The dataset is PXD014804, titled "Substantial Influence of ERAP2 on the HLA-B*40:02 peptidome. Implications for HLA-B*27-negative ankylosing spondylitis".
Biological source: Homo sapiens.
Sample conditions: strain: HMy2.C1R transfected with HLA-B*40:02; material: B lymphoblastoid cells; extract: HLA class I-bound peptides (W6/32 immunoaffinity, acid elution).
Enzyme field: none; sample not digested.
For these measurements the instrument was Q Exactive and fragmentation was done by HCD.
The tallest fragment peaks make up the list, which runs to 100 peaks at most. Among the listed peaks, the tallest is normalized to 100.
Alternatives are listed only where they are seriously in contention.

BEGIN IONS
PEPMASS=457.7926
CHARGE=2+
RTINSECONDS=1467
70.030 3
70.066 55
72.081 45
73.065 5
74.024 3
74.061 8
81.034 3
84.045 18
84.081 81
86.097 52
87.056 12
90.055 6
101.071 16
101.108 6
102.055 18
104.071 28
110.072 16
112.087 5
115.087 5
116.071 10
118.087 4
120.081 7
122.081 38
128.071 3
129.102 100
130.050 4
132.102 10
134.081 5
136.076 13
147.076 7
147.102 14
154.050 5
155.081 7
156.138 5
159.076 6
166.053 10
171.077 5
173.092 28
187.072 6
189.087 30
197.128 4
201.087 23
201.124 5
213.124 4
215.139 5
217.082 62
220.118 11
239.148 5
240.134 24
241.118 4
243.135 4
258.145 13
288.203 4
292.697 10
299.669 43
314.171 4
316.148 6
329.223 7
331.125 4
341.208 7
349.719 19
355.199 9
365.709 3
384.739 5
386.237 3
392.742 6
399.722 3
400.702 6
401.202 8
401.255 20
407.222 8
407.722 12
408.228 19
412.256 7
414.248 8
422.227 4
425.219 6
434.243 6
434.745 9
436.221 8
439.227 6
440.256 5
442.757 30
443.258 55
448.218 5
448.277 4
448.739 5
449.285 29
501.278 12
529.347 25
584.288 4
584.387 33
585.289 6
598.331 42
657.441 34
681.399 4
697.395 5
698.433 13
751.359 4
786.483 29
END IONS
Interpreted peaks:
132.102 → y1 +L
288.203 → y2 +R
529.347 → y5 +GAI
657.441 → y6 +K
329.223 → y6^2+
786.483 → y7 +E
258.145 → b2 +KE
386.237 → b3 +K
443.258 → b4 +G
384.739 → y7-H2O^2+
240.134 → b2-H2O
241.118 → b2-NH3
101.108 → a1
449.285 → precursor-NH3^2+
84.045 → imm. E-H2O
84.081 → imm. K-NH3
86.097 → imm. L/I
102.055 → imm. E
112.087 → imm. R-NH3
Match: KEKGAIRL 0.95
PTMs: none
Formula: C40H75N13O11
Precursor mass error: -0.3 ppm
Share of listed intensity explained: 29%
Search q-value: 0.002
From protein: Ran-specific GTPase-activating protein (RANBP1, P43487)
Location: 81-88